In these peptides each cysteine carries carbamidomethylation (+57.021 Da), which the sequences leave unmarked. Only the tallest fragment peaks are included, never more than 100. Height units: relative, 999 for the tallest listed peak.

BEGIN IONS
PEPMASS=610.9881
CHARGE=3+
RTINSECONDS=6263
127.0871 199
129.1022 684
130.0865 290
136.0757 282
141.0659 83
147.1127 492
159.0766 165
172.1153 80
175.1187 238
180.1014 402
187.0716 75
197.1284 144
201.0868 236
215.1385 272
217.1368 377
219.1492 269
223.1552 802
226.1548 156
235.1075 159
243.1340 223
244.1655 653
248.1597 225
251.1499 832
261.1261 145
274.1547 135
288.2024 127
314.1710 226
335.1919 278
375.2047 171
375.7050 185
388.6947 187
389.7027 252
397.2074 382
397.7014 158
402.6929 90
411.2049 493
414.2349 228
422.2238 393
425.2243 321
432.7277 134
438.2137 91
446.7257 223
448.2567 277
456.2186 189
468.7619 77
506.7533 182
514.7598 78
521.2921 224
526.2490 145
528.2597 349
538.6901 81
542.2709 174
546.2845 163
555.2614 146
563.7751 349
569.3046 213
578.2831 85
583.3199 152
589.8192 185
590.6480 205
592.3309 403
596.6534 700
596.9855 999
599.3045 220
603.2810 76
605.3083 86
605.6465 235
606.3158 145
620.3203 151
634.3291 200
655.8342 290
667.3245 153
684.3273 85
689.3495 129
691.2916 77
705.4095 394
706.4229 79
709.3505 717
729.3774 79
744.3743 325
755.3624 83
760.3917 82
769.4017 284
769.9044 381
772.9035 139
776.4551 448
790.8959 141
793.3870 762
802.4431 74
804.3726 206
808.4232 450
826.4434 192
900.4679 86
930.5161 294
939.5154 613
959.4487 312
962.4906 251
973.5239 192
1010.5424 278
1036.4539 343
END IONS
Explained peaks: 129.1022 -> y1-H2O; 130.0865 -> y1-NH3; 136.0757 -> immonium Y; 147.1127 -> y1; 248.1597 -> y2; 335.1919 -> y3; 402.6929 -> b6-NH3(2+); 411.2049 -> b6(2+); 422.2238 -> y4; 438.2137 -> b7-NH3(2+); 446.7257 -> b7(2+); 521.2921 -> y5; 528.2597 -> b8(2+); 555.2614 -> b9-NH3(2+); 563.7751 -> b9(2+); 592.3309 -> y6; 605.3083 -> prec-NH3(3+); 620.3203 -> b10(2+); 655.8342 -> b11(2+); 667.3245 -> b5-NH3; 705.4095 -> y7; 760.3917 -> y14-H2O(2+); 769.4017 -> y14(2+); 769.9044 -> y14(2+) 13C; 776.4551 -> y8; 804.3726 -> b6-NH3; 939.5154 -> y9; 1010.5424 -> y10
Ranked matches:
* (+43.01)-HLFKDHAYALAVSSTK | 0.98
Modified residues: carbamylation on the N-terminus
Calculated monoisotopic mass: 1829.9424 Da
Error: +0.0 ppm
Source protein: 3-oxoacyl-[acyl-carrier-protein] synthase, mitochondrial (OXSM, Q9NWU1)
Residues: 365-380
Measured neutral mass: 1829.942 Da

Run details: The sample originates from Homo sapiens. Recorded for this sample: strain: LoVo. The protease here was trypsin. Spectra were acquired by HCD fragmentation.